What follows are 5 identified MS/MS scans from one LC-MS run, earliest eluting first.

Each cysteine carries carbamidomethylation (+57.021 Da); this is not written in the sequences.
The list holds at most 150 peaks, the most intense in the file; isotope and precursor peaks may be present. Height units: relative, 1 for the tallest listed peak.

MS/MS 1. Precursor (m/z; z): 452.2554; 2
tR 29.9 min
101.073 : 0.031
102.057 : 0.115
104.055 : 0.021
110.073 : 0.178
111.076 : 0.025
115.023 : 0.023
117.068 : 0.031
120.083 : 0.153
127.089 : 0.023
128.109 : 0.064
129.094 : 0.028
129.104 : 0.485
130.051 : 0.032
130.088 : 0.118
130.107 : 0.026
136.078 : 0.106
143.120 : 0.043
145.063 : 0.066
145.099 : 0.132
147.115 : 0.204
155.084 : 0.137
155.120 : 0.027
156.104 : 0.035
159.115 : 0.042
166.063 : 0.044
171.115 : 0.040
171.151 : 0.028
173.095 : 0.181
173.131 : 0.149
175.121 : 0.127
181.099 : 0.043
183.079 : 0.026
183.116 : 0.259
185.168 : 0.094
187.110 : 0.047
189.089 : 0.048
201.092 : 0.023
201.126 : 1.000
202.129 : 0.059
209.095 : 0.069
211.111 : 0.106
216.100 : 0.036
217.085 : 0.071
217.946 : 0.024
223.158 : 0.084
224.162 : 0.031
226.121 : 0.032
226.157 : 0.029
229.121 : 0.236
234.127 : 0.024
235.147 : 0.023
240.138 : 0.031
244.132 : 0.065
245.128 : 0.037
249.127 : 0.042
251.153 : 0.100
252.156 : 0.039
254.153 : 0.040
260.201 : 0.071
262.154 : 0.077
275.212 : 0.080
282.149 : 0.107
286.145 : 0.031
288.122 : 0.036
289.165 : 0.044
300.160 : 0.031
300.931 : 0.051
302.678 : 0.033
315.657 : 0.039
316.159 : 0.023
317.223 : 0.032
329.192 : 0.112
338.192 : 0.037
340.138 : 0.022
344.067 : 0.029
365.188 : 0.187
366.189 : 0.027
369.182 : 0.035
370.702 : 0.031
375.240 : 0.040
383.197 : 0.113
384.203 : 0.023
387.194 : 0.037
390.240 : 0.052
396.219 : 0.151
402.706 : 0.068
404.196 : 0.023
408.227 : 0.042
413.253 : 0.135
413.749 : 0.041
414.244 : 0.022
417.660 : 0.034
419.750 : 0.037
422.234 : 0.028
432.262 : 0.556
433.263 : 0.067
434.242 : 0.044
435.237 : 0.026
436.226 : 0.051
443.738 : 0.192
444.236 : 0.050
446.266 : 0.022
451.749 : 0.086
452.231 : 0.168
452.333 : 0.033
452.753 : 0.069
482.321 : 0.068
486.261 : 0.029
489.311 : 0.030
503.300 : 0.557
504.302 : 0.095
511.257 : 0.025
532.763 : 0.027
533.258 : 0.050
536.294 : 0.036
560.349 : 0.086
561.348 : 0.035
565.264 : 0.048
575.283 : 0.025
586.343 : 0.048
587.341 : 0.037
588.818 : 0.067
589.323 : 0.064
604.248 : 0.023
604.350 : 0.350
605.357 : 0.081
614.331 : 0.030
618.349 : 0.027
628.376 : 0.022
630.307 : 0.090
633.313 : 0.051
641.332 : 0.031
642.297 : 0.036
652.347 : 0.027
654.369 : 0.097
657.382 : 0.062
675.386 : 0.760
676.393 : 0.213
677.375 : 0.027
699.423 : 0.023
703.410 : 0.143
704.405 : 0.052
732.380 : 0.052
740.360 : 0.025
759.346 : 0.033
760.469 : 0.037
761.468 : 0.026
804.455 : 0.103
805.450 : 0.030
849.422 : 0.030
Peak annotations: 175.121 y(1), 262.154 y(2), 375.240 y(3), 432.262 y(4), 503.300 y(5), 604.350 y(6), 302.678 y(6)²⁺, 675.386 y(7), 229.121 b(2), 300.160 b(3), 245.128 y(2)-NH3, 586.343 y(6)-H2O, 657.382 y(7)-H2O, 329.192 y(7)-H2O²⁺, 211.111 b(2)-H2O, 282.149 b(3)-H2O, 383.197 b(4)-H2O, 511.257 b(6)-H2O, 102.057 a(1), 201.126 a(2), 443.738 parent-NH3²⁺, 143.120 internal-VA-CO, 145.099 internal-AT-CO, 155.084 internal-AT-H2O, 171.115 internal-VA, 173.095 internal-AT, 226.121 internal-ATA-H2O, 244.132 internal-ATA, 202.129 a(2) iso1, 384.203 b(4)-H2O iso1, 433.263 y(4) iso1, 444.236 parent-NH3²⁺ iso1, 504.302 y(5) iso1, 587.341 y(6)-H2O iso1, 605.357 y(6) iso1, 676.393 y(7) iso1
Top candidate: EVATAGLSR
Estimated confidence: 0.99
Mods: none
Residues the ladder does not order: E1-V2

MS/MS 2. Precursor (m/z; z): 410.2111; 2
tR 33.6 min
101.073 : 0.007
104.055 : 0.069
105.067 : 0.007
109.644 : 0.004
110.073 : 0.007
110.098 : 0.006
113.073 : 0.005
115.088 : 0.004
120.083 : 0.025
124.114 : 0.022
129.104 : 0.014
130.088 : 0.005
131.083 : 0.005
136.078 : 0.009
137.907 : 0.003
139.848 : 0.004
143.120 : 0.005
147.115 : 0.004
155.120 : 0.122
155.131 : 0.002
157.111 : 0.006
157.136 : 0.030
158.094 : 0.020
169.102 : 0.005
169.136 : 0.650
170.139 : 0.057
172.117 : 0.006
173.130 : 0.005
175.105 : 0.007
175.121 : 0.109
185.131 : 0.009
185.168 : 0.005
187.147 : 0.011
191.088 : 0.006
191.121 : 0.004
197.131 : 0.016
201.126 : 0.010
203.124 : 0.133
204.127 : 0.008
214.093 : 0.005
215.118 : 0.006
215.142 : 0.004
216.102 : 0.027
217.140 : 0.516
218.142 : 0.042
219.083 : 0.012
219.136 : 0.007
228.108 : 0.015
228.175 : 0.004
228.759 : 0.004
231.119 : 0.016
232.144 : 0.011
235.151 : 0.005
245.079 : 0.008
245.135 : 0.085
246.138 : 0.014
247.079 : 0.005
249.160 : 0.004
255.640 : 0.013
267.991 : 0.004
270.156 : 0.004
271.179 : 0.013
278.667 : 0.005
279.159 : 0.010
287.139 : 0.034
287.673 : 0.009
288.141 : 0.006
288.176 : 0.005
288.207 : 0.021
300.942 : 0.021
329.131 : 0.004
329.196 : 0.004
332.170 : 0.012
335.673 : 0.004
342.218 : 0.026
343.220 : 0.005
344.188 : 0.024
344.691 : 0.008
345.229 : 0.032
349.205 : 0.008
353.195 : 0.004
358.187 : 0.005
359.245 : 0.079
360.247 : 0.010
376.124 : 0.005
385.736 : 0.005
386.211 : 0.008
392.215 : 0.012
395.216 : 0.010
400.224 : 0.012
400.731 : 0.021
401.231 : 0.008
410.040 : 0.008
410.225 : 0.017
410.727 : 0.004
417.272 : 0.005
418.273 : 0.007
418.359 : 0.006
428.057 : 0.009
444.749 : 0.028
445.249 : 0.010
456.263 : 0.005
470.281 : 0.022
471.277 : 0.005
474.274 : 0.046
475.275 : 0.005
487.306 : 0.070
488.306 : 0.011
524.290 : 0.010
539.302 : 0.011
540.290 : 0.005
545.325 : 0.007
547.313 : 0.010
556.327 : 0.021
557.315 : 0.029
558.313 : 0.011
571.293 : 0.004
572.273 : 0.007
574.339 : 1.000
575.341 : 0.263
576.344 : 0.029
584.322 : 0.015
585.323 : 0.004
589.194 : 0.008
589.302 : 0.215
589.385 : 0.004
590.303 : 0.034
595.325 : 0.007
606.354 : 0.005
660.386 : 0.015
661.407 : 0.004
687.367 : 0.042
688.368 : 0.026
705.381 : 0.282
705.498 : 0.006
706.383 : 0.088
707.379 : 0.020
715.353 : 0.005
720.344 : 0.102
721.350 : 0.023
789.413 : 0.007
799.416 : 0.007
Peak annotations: 175.121 y(1), 232.144 y(2), 345.229 y(3), 474.274 y(4), 589.302 y(5), 720.344 y(6), 231.119 b(2), 157.111 y(1)-H2O, 158.094 y(1)-NH3, 215.118 y(2)-NH3, 456.263 y(4)-H2O, 571.293 y(5)-H2O, 572.273 y(5)-NH3, 203.124 a(2), 104.055 immonium M, 204.127 a(2) iso1, 475.275 y(4) iso1, 590.303 y(5) iso1, 721.350 y(6) iso1
Top candidate: VMDELGR
Estimated confidence: 0.99
Mods: none
Residues the ladder does not order: none
Likely co-fragmented peptide: LMSQALR (2+), giving 245.135 b(2), 288.207 y(2), 332.170 b(3), 359.245 y(3), 487.306 y(4), 574.339 y(5), 705.381 y(6)

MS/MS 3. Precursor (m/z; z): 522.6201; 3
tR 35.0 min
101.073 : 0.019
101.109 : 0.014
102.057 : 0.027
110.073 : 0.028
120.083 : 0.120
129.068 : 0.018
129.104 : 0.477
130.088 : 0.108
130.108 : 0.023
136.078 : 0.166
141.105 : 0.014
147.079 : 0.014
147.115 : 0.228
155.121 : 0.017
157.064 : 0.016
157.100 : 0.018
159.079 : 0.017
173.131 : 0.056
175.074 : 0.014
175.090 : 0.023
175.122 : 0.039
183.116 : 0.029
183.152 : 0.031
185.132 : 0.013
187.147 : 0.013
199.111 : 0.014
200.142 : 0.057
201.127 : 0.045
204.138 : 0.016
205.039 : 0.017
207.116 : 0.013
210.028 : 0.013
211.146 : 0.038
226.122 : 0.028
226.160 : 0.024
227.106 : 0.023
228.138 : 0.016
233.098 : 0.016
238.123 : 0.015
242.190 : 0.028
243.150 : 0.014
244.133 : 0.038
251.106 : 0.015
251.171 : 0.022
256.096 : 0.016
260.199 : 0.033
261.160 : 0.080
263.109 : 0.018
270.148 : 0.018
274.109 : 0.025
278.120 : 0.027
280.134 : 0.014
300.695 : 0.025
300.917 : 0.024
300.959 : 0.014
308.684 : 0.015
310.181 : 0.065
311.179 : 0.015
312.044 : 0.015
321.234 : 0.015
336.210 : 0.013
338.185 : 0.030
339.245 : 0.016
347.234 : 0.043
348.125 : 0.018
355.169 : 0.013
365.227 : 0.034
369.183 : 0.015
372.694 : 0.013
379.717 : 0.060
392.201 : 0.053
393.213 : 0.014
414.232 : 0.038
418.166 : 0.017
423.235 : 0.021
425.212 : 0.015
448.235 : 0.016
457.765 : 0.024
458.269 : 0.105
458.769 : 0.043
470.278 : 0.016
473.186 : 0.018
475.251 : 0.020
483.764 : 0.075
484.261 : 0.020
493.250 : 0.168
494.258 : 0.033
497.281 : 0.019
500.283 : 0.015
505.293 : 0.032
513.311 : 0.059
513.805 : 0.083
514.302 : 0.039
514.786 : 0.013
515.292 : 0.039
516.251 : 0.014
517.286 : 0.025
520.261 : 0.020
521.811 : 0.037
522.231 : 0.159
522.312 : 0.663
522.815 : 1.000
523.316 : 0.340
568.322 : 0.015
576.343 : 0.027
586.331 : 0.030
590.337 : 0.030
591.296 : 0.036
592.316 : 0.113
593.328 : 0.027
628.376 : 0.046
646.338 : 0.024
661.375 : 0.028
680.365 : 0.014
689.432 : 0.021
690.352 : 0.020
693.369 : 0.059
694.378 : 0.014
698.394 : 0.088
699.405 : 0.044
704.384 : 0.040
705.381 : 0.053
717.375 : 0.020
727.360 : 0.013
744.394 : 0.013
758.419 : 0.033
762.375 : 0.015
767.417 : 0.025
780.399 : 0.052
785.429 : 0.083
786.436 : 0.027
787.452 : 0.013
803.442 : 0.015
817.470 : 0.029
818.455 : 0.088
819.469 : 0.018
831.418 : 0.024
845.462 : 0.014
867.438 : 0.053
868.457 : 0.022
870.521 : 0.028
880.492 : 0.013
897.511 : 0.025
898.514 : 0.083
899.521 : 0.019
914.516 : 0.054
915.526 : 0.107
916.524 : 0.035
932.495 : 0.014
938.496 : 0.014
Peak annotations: 147.115 y(1), 261.160 y(2), 392.201 y(3), 493.250 y(4), 592.316 y(5), 693.369 y(6), 780.399 y(7), 867.438 y(8), 242.190 b(2), 515.292 b(5), 628.376 b(6), 129.104 y(1)-H2O, 130.088 y(1)-NH3, 243.150 y(2)-H2O, 244.133 y(2)-NH3, 238.123 y(4)-H2O²⁺, 338.185 y(6)-H2O²⁺, 425.212 y(8)-H2O²⁺, 199.111 b(4)-NH3²⁺, 497.281 b(5)-H2O, 256.096 internal-DGT-H2O, 274.109 internal-DGT, 101.109 immonium K, 130.108 y(1)-H2O iso1, 494.258 y(4) iso1, 694.378 y(6) iso1
Top candidate: LKDGTLASSTVTMNK
Estimated confidence: 0.99
Mods: none
Residues the ladder does not order: L1-K2, D3-T5
Likely co-fragmented peptide: IRAEIDSLK (2+), giving 260.199 y(2), 347.234 y(3), 470.278 b(4), 698.394 b(6), 785.429 b(7), 898.514 b(8)

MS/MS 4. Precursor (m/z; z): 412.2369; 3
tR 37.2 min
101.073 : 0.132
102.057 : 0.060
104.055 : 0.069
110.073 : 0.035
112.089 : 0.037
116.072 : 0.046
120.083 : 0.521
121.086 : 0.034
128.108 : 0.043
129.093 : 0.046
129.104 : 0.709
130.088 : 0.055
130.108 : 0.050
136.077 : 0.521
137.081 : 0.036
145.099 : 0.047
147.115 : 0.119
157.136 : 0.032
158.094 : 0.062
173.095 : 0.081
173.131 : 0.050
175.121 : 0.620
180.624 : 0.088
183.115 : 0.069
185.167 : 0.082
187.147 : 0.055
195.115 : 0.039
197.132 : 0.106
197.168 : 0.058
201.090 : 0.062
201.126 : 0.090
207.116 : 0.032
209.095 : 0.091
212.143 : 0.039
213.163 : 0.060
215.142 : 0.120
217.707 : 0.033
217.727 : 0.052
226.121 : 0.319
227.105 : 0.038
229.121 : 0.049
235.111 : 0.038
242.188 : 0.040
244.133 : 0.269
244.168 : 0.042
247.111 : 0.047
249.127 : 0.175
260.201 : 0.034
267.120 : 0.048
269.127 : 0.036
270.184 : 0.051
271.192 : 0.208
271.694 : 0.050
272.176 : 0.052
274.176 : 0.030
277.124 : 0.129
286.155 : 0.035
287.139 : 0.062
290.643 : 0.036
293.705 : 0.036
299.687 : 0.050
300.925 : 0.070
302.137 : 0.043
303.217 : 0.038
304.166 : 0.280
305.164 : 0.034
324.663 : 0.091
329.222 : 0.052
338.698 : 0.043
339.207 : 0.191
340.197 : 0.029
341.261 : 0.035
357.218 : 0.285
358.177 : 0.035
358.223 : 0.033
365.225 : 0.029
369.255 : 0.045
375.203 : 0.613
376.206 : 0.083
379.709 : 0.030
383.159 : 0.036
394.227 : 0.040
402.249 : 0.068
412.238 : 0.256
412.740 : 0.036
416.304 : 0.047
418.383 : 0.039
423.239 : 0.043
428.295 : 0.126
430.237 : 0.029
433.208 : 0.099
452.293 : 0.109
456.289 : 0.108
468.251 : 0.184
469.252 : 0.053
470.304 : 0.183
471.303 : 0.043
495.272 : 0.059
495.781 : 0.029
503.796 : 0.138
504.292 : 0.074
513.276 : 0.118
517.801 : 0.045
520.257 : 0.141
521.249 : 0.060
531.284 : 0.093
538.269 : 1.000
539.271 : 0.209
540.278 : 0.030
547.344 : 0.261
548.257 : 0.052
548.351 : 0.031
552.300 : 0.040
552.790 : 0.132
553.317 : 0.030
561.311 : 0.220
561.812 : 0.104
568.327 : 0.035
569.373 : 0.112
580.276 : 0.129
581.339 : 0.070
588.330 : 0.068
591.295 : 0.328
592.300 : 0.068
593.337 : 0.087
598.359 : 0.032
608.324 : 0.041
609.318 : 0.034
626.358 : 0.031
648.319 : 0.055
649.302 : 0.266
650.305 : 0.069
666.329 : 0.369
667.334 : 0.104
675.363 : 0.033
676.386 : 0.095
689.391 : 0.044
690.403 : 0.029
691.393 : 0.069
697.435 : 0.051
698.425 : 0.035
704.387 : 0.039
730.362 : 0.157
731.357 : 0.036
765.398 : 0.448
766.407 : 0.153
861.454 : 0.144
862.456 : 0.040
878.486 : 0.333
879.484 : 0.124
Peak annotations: 175.121 y(1), 304.166 y(2), 375.203 y(3), 538.269 y(4), 666.329 y(5), 765.398 y(6), 878.486 y(7), 503.796 y(8)²⁺, 561.311 y(9)²⁺, 229.121 b(2), 357.218 b(3), 470.304 b(4), 569.373 b(5), 697.435 b(6), 158.094 y(1)-NH3, 286.155 y(2)-H2O, 287.139 y(2)-NH3, 358.177 y(3)-NH3, 520.257 y(4)-H2O, 648.319 y(5)-H2O, 649.302 y(5)-NH3, 324.663 y(5)-H2O²⁺, 861.454 y(7)-NH3, 552.300 y(9)-H2O²⁺, 552.790 y(9)-NH3²⁺, 339.207 b(3)-H2O, 452.293 b(4)-H2O, 201.126 a(2), 329.222 a(3), 412.238 parent³⁺, 173.095 internal-AE-CO, 185.167 internal-LV-CO, 201.090 internal-AE, 207.116 internal-YA-CO, 213.163 internal-LV, 235.111 internal-YA, 242.188 internal-KL, 244.133 internal-DK, 341.261 internal-KLV, 456.289 internal-DKLV, 504.292 internal-LVQY, 101.073 immonium Q, 102.057 immonium E, 112.089 immonium R-NH3, 136.077 immonium Y, 137.081 immonium Y iso1, 358.223 b(3) iso1, 376.206 y(3) iso1, 471.303 b(4) iso1, 539.271 y(4) iso1, 540.278 y(4) iso2, 561.812 y(9)²⁺ iso1, 650.305 y(5)-NH3 iso1, 667.334 y(5) iso1, 766.407 y(6) iso1, 862.456 y(7)-NH3 iso1, 879.484 y(7) iso1
Top candidate: LDKLVQYAER
Estimated confidence: 0.99
Mods: none
Residues the ladder does not order: none

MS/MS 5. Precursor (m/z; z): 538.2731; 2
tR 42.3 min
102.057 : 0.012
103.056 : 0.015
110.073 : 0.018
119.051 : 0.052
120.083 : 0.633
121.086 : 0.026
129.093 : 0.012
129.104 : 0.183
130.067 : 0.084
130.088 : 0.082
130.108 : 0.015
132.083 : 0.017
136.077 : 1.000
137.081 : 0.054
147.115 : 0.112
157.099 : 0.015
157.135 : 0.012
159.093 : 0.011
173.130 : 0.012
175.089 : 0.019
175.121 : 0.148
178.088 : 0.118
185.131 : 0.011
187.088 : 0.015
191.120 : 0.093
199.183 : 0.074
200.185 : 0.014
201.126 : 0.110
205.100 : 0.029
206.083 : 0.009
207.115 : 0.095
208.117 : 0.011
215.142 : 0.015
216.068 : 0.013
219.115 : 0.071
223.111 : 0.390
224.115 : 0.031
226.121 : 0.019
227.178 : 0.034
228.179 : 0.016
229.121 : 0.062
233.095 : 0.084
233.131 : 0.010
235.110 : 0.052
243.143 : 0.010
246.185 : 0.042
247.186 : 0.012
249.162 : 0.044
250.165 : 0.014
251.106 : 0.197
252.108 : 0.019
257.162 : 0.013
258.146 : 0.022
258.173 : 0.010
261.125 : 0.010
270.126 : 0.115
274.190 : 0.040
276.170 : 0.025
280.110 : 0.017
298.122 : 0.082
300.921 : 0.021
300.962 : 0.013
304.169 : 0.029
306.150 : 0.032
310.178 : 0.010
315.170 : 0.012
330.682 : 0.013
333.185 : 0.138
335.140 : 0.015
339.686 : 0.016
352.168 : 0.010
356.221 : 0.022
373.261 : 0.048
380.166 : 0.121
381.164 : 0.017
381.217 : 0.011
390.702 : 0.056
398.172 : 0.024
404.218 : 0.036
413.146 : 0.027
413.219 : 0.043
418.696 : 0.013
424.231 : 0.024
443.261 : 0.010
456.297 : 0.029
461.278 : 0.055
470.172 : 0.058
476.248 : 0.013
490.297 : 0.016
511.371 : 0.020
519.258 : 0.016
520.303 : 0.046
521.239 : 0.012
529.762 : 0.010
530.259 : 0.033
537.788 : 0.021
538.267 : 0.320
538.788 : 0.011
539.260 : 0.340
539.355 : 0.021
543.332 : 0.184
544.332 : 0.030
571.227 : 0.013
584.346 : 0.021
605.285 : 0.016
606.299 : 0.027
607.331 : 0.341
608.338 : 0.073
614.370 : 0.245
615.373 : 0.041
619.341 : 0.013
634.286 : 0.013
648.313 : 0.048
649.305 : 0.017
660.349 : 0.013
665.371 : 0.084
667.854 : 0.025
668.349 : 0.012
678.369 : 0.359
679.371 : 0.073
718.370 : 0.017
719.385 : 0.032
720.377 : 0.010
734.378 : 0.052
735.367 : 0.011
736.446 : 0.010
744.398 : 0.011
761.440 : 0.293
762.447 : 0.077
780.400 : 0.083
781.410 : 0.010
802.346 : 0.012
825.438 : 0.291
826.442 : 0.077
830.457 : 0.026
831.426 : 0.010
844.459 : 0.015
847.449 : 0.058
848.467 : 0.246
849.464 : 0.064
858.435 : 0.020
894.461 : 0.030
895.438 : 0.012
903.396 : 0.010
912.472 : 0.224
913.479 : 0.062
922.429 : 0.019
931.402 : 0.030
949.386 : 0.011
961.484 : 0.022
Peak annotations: 175.121 y(1), 274.190 y(2), 373.261 y(3), 520.303 y(4), 607.331 y(5), 304.169 y(5)²⁺, 678.369 y(6), 339.686 y(6)²⁺, 825.438 y(7), 413.219 y(7)²⁺, 912.472 y(8), 251.106 b(2), 398.172 b(3), 257.162 y(2)-NH3, 456.297 y(4)-CH4SO, 543.332 y(5)-CH4SO, 614.370 y(6)-CH4SO, 330.682 y(6)-H2O²⁺, 761.440 y(7)-CH4SO, 404.218 y(7)-H2O²⁺, 848.467 y(8)-CH4SO, 894.461 y(8)-H2O, 895.438 y(8)-NH3, 233.095 b(2)-H2O, 380.166 b(3)-H2O, 223.111 a(2), 529.762 parent-NH3²⁺, 191.120 internal-FA-CO, 207.115 internal-SF-CO, 219.115 internal-FA, 235.110 internal-SF, 306.150 internal-SFA, 120.083 immonium F, 136.077 immonium Y, 121.086 immonium F iso1, 137.081 immonium Y iso1, 208.117 internal-SF-CO iso1, 224.115 a(2) iso1, 252.108 b(2) iso1, 544.332 y(5)-CH4SO iso1, 608.338 y(5) iso1, 615.373 y(6)-CH4SO iso1, 679.371 y(6) iso1, 762.447 y(7)-CH4SO iso1, 826.442 y(7) iso1, 849.464 y(8)-CH4SO iso1, 913.479 y(8) iso1
Top candidate: YSFASM[Oxidation]VVR
Estimated confidence: 0.99
Mods: oxidation on M6
Residues the ladder does not order: none

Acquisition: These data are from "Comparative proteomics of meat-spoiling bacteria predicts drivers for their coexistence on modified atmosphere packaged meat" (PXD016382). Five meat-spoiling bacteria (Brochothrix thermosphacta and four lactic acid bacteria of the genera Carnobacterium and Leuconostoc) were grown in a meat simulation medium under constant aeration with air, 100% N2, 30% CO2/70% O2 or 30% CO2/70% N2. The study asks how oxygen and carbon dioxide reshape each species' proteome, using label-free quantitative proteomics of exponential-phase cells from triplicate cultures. Sample details: material: bacterial cells; medium: meat simulation medium; time: exponential growth phase. Digestion enzyme: trypsin. Instrument used: Q Exactive HF-X. Fragmentation used: HCD.